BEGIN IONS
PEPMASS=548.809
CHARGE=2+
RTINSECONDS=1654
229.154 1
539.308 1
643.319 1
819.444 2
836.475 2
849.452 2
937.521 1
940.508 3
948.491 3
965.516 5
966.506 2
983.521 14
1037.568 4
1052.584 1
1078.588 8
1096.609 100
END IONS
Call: RPRVPTEEL
ID confidence: 90%
PTMs: none
Chemical formula: C47H81N15O15
Calculated mass: 1095.6037 Da
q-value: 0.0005
Protein match: Ribosomal oxygenase 1 (RIOX1, Q9H6W3)
Taxon: Homo sapiens
Order not shown by the fragments: P2-E7
Assigned peaks:
- y8, 940.51
- b7, 836.48
- b8, 965.52
- b7-NH3, 819.44
- b8-NH3, 948.49
- a8, 937.52
- prec, 1096.61

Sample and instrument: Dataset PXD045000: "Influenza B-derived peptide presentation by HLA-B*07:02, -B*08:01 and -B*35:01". Sample species: Homo sapiens. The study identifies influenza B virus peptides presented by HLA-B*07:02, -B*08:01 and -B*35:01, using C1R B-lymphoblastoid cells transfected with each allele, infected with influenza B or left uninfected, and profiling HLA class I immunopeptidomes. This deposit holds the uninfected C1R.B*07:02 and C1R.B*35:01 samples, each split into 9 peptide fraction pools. Recorded for this sample: strain: C1R.B*07:02; material: B-lymphoblastoid cells; genotype: transfected with HLA-B*07:02; treatment: uninfected; extract: HLA class I peptides immunopurified with W6/32 antibody; fraction: pool 3. Proteolytic digestion was not part of the sample preparation. Note that the instrument was Q Exactive.